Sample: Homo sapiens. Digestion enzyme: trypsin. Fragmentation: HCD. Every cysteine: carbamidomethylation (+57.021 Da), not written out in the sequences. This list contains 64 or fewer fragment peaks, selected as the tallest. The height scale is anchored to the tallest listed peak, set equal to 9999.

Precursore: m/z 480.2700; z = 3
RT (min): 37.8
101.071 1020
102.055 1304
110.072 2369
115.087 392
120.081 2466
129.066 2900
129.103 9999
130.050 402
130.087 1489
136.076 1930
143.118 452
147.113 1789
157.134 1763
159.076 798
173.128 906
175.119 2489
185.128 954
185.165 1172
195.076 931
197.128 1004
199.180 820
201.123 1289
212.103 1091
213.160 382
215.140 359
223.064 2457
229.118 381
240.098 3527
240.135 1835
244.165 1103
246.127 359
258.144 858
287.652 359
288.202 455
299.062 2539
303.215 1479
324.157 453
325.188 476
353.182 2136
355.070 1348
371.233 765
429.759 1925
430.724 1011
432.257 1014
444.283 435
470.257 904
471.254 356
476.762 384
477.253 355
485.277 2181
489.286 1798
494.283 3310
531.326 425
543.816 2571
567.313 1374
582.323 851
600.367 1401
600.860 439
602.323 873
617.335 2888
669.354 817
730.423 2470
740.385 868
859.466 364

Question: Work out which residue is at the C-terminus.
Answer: It is lysine (K).

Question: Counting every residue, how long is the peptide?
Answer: The peptide is 12 residues long.

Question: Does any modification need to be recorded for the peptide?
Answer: Yes - cyclisation to pyroglutamate on the N-terminus.

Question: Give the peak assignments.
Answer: y1-H2O (129.10) | b2 (240.10) | y8 2+ (494.28) | y5 (617.34) | y9 2+ (543.82) | y6 (730.42) | y8-H2O 2+ (485.28) | b3 (353.18) | y7 2+ (429.76) | y1 (147.11) | y1-NH3 (130.09) | y2 (303.22) | y10 2+ (600.37) | immonium E (102.06) | a2 (212.10) | immonium Q (101.07) | y3 (432.26) | a3 (325.19)

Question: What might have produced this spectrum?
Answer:
- [Gln->pyro-Glu]-QQLVEKLQGERK	99%

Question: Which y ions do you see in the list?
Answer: y1, y2, y3, y5, y6, y7, y8, y9 and y10.